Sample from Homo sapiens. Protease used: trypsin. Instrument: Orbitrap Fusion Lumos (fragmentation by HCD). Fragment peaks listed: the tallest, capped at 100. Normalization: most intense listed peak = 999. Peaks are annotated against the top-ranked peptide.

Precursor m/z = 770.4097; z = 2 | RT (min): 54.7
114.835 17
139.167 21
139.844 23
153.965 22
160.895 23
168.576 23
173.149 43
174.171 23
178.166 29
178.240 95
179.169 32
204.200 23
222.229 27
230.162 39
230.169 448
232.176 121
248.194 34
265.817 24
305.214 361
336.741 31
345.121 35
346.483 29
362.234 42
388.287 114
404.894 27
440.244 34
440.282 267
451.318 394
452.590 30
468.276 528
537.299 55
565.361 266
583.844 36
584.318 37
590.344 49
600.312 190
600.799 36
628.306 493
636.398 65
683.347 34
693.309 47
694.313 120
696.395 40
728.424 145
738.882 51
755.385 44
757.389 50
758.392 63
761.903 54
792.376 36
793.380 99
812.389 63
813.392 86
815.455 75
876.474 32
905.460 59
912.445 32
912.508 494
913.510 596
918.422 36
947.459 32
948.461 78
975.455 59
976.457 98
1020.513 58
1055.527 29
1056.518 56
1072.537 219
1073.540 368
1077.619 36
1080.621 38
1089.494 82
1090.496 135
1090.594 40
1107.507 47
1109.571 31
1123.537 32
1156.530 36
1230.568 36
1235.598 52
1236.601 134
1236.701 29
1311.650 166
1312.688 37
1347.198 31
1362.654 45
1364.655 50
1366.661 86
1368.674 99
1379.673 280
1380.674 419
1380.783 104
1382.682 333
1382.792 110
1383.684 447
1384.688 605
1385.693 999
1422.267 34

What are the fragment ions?
451.318: y1; 565.361: y2; 728.424: y3; 815.455: y4; 912.508: y5; 1072.537: y6; 468.276: b1; 628.306: b2; 812.389: b4; 975.455: b5; 1089.494: b6; 440.282: a1; 600.312: a2; 947.459: a5; 345.121: internal-C[+57.0215]PS; 305.214: whole tag

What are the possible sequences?
[+304.2071]-YC[+57.0215]PSYNK[+304.2071] [0.99]

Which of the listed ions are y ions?
y1, y2, y3, y4, y5 and y6.